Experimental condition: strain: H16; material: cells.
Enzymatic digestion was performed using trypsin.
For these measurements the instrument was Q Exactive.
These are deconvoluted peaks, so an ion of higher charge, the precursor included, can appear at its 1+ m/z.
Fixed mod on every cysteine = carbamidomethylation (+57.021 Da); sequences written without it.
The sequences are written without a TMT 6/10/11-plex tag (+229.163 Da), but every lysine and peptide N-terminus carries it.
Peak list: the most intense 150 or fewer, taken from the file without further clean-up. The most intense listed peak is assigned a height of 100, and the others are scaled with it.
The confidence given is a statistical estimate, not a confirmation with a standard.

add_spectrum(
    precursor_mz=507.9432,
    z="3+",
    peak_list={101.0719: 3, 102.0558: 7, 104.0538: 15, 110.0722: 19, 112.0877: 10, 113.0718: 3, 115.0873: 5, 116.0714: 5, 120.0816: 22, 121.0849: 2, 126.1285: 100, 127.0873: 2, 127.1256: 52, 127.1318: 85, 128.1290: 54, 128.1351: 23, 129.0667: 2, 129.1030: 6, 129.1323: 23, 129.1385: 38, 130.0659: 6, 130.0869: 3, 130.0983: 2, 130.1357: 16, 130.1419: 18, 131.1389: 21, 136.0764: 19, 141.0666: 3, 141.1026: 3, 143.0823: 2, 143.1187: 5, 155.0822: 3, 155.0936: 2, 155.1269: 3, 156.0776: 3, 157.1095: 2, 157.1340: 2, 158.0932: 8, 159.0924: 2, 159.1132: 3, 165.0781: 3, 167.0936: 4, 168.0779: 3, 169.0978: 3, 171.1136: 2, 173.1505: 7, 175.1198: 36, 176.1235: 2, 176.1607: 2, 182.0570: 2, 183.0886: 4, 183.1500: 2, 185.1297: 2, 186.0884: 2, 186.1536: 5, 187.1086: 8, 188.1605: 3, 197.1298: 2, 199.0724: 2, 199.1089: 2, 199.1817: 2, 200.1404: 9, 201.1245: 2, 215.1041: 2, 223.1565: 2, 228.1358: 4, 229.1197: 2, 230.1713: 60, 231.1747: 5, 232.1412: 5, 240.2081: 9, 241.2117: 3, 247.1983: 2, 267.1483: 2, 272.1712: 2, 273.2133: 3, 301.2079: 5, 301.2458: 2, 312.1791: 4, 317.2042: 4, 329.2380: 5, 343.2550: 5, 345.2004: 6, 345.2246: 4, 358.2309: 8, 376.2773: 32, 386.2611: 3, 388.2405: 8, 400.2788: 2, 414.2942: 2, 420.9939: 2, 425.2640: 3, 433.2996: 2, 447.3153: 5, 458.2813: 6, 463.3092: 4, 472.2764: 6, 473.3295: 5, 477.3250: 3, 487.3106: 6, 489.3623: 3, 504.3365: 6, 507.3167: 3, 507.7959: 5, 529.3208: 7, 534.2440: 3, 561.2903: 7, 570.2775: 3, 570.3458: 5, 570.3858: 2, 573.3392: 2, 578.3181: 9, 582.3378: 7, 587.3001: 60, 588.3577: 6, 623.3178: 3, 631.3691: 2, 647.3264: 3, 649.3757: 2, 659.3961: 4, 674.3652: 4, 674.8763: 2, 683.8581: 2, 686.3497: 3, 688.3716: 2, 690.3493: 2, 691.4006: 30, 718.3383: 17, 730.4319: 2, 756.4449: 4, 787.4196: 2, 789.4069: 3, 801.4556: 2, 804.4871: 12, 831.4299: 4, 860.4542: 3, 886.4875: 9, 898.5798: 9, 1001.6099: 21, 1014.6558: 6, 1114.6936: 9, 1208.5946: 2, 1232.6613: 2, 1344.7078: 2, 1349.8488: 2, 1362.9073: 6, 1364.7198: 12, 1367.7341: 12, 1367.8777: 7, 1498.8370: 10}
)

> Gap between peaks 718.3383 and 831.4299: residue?
Here the gap is 113.0916, a match for leucine or isoleucine (L/I) with its residue mass of 113.0841.

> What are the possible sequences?
QNDMILH(ox)LHR, probable, 90%

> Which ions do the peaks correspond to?
126.1285 = reporter ion, 127.1318 = reporter ion, 587.3001 = b3, 230.1713 = whole tag, 128.1290 = reporter ion, 127.1256 = reporter ion, 129.1385 = reporter ion, 175.1198 = y1, 691.4006 = y5, 128.1351 = reporter ion, 129.1323 = reporter ion, 131.1389 = reporter ion, 110.0722 = imm(H), 130.1419 = reporter ion, 718.3383 = b4, 130.1357 = reporter ion, 104.0538 = imm(M), 804.4871 = y6, 112.0877 = imm(R-NH3), 578.3181 = y4, 358.2309 = b1, 158.0932 = y1-NH3, 561.2903 = y4-NH3, 472.2764 = b2, 231.1747 = whole tag isotope, 831.4299 = b5, 674.3652 = b9 2+, 312.1791 = y2, 101.0719 = imm(Q), 425.2640 = y3, 570.2775 = b3-NH3, 690.3493 = a4, 176.1235 = y1 isotope, 157.1095 = y1-H2O

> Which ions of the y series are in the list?
y1, y2, y3, y4, y5 and y6.

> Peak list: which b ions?
b1, b2, b3, b4, b5 and b9.

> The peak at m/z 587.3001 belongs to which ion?
Identity of m/z 587.3001: b3 - the first 3 residues (QND), charge 1+.